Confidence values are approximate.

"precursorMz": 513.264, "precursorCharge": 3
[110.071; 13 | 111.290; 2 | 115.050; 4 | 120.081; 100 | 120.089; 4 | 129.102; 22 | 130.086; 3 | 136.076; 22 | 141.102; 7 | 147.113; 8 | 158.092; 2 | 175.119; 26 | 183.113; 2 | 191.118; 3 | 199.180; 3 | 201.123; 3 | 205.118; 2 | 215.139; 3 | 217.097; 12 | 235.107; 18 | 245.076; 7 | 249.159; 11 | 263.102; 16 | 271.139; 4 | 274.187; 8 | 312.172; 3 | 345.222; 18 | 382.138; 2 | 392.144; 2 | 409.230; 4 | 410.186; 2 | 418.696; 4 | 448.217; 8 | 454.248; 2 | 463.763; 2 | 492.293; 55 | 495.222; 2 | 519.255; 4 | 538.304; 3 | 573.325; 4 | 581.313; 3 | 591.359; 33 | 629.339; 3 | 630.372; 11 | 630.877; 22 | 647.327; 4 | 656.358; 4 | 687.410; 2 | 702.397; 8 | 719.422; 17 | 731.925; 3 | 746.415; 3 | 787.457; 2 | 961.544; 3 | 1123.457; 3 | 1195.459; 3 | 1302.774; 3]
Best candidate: FDEANK[+114.0429]QVFAVR 99%
PTMs: a diglycine remnant of ubiquitin on K6
Monoisotopic mass: 1536.7685 Da
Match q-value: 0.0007
Precursor neutral mass: 1536.770 Da
Order not fixed by the main ion series: F1-D2, N5-K6
Assignments: immonium F 120.08, y1-NH3 158.09, y1 175.12, a2 235.11, internal DE 245.08, b2 263.10, y2 274.19, y3 345.22, b3 392.14, b6^2 410.19, y4 492.29, y8^2 538.30, y5 591.36, y10-H2O^2 629.34, y6-NH3 702.40, y6 719.42

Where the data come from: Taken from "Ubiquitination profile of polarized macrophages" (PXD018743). The origin of the sample is Mus musculus. Experimental condition: material: macrophages; treatment: lipopolysaccharide; extract: K-ε-GG ubiquitin remnant peptide enrichment. The peptides result from digestion with trypsin. Note that the data were acquired on Q Exactive with HCD fragmentation.